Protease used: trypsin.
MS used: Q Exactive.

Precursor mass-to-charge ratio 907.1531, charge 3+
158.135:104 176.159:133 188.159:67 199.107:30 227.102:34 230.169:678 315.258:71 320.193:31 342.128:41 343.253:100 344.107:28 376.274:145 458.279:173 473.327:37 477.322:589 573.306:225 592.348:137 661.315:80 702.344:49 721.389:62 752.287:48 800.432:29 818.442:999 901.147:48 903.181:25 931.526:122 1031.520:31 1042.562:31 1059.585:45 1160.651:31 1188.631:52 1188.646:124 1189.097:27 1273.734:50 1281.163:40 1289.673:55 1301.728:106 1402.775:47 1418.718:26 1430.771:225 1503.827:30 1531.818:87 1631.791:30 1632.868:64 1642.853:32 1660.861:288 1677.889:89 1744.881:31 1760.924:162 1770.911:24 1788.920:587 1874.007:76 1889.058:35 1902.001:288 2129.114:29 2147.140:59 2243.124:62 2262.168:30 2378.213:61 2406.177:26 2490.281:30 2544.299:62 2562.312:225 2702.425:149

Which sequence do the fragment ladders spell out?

Charge 3+ and m/z 907.1531 put the neutral mass of the precursor at 2718.437 Da.

y series, C-terminal end first, starting from the mass of water plus a proton (19.018):
y1 376.274: +357.256 = K(+229.16)
y2 477.322: +101.048 = T
y3 592.348: +115.026 = D
y4 721.389: +129.041 = E
y5 818.442: +97.053 = P
y6 931.526: +113.084 = L/I
y7 1059.585: +128.059 = Q
y8 1188.631: +129.046 = E
y9 1289.673: +101.042 = T
y10 1418.718: +129.045 = E
y12 1889.058: +470.340 = a gap that could be K(+229.16) + L/I
y14 2147.140: +258.082 = perhaps E + E
y15 2262.168: +115.028 = D
End of the y ladder to MH+: 457.28 = a gap that could be D + L/I, or E + V, after taking off the terminal +229.16

We read the b series from the N-terminus, starting from a proton (1.007):
b1 343.253: +342.246 = L/I with the terminal +229.16
b2 458.279: +115.026 = D
b3 573.306: +115.027 = D
b4 702.344: +129.038 = E
b6 1188.646: +486.302 = a gap that could be E + K(+229.16)
b7 1301.728: +113.082 = L/I
b8 1430.771: +129.043 = E
b9 1531.818: +101.047 = T
b10 1660.861: +129.043 = E
b11 1788.920: +128.059 = Q
b12 1902.001: +113.081 = L/I
b ion 2243.124: +341.123 = a gap (residues unknown)
From the final b ion to the whole peptide (MH+ minus water): 458.31 = a gap that could be K(+229.16) + T

From b 702.344, y 1889.058 and the neutral mass: 129.05 = E
From b 1188.646, y 1889.058 and the neutral mass: 357.25 = K(+229.16)

Sequence matched: [+229.1629]-IDDEEK[+229.1629]IETEQLPEDTK[+229.1629] (theoretical mass 2718.442 Da). The masses do not tell L from I, so that choice is not read from the ladders.

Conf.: high, 99%
Marked peaks: {"199.107": "internal PE-28", "227.102": "internal PE", "230.169": "cleaved tag", "315.258": "a1", "342.128": "internal PED", "343.253": "b1", "376.274": "y1", "458.279": "b2", "477.322": "y2", "573.306": "b3", "592.348": "y3", "702.344": "b4", "721.389": "y4", "800.432": "y5-18", "818.442": "y5", "901.147": "precursor-18^3+", "931.526": "y6", "1042.562": "y7-17", "1059.585": "y7", "1160.651": "a6", "1188.631": "y8", "1188.646": "b6", "1189.097": "y16^2+", "1273.734": "a7", "1289.673": "y9", "1301.728": "b7", "1402.775": "a8", "1418.718": "y10", "1430.771": "b8", "1503.827": "a9", "1531.818": "b9", "1632.868": "a10", "1642.853": "b10-18", "1660.861": "b10", "1760.924": "a11", "1770.911": "b11-18", "1788.920": "b11", "1874.007": "a12", "1889.058": "y12", "1902.001": "b12", "2129.114": "y14-18", "2147.140": "y14", "2243.124": "b15", "2262.168": "y15"}